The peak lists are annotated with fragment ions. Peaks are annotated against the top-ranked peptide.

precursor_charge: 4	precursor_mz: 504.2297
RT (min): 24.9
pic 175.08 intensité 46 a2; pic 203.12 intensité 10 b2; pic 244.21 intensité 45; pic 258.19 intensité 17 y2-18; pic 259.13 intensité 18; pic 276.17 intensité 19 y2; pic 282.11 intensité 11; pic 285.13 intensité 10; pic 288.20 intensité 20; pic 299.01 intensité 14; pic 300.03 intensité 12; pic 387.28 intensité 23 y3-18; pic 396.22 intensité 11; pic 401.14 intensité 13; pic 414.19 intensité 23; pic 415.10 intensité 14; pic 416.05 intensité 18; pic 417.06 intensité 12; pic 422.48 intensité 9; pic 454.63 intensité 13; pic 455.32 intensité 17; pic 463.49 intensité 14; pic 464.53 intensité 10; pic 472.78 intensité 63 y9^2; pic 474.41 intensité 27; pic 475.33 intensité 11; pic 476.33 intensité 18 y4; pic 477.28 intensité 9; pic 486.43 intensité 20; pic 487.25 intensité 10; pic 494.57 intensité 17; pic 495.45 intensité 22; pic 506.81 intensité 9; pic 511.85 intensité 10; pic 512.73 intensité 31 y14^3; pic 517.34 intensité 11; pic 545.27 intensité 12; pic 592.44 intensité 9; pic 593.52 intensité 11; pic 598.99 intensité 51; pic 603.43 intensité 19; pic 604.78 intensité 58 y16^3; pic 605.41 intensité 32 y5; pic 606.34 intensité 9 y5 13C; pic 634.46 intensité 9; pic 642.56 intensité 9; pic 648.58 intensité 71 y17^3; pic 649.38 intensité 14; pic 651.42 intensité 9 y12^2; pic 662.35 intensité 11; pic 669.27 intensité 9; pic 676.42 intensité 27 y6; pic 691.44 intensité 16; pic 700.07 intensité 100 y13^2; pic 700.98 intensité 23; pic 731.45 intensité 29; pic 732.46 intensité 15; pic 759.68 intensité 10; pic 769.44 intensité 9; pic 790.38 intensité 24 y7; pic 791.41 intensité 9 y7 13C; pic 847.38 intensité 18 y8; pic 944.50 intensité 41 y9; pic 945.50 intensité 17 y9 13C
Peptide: AMEFHPDKNPGNAEAEEK, probability 99%
Molecular formula: C85H128N24O31S
Calculated monoisotopic mass: 2012.8898 Da
Matched intensity: 48%
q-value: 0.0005

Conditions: The sample: organism: enrichment culture (Acetobacterium wieringae and Comamonas sp.); material: cells; medium: H2/bicarbonate minimal medium; treatment: no isoprene; time: 10 days. Proteins were digested with trypsin. Instrument used: Orbitrap Fusion Lumos. Fragmentation used: HCD. Fragments were measured at unit resolution, so match them within 0.5 m/z.